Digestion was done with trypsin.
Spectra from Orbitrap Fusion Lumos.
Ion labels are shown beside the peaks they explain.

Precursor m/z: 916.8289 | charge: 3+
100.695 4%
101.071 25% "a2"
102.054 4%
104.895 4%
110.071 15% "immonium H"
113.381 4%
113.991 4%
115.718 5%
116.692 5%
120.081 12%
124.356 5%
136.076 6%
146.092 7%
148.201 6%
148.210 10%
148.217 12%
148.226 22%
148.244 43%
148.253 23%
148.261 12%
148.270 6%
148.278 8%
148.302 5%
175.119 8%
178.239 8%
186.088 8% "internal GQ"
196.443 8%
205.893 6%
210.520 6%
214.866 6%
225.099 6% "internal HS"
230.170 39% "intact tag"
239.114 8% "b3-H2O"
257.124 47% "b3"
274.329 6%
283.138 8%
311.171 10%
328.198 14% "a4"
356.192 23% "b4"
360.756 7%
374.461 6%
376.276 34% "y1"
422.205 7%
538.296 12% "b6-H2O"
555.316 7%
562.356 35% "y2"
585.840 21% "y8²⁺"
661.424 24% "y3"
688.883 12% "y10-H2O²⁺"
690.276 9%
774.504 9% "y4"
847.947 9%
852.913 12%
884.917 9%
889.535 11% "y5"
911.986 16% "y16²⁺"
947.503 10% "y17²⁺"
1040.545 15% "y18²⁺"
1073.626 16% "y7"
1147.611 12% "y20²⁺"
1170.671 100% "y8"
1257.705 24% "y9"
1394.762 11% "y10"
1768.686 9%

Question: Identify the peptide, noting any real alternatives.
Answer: AGQVVTIWAAGAGATHSPPSDLVWK[TMT6plex]
Estimated probability: 99%

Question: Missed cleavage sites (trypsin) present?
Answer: No missed sites.

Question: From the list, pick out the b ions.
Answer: b3 and b4.

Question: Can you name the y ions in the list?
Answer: y1, y2, y3, y4, y5, y7, y8, y9, y10, y16, y17, y18 and y20.